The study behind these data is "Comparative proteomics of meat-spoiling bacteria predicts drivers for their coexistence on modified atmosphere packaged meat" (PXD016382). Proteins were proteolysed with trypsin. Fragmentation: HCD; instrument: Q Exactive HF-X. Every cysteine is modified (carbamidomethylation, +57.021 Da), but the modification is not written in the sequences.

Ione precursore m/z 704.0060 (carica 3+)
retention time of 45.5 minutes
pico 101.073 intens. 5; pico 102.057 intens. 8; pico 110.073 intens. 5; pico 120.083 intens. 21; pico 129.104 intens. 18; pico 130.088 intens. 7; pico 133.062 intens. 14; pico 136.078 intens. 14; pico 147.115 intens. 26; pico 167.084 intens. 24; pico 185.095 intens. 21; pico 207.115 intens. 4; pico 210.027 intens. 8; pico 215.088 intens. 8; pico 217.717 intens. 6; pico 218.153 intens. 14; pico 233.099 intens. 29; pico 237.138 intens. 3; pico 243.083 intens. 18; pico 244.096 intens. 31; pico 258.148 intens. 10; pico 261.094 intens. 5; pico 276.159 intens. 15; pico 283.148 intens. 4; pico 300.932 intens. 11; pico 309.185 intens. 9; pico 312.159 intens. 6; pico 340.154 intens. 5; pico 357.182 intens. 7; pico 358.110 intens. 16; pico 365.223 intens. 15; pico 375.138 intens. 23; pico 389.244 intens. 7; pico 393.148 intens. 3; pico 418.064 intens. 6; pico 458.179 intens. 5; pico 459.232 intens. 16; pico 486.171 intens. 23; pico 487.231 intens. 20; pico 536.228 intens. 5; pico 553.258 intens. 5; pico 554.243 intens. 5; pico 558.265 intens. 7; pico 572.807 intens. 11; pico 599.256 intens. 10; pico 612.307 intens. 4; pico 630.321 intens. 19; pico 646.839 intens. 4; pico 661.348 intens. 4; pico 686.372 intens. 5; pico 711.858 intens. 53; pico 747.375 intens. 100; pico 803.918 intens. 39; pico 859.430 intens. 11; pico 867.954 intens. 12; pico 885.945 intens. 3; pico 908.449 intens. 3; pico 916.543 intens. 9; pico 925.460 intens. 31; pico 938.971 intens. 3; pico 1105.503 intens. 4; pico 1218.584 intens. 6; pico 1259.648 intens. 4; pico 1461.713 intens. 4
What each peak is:
* 147.115 = y1 +K
* 276.159 = y2 +E
* 389.244 = y3 +I
* 572.807 = y9(2+)
* 1259.648 = y10 +D
* 630.321 = y10(2+)
* 711.858 = y11(2+) +Y
* 747.375 = y12(2+) +A
* 803.918 = y13(2+) +L
* 867.954 = y14(2+) +Q
* 925.460 = y15(2+) +D
* 261.094 = b2 +EM
* 129.104 = y1-18
* 130.088 = y1-17
* 258.148 = y2-18
* 859.430 = y14-17(2+)
* 243.083 = b2-18
* 358.110 = b3-18
* 486.171 = b4-18
* 599.256 = b5-18
* 102.057 = a1
* 233.099 = a2
* 244.096 = int(DQ)
* 357.182 = int(DQL)
* 375.138 = int(MDQ)
* 101.073 = Q immonium
* 136.078 = Y immonium
Match: EMDQLAYDENRLNEIEK
Estimated probability: 99%
Mods: none; Molecular formula: C88H140N24O34S; Monoisotopic mass: 2108.9684 Da; Share of listed intensity explained: 65%; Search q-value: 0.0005; Organism: Carnobacterium divergens; Observed mass: 2108.996 Da; Order taken from the database: E1-M2, E9-E14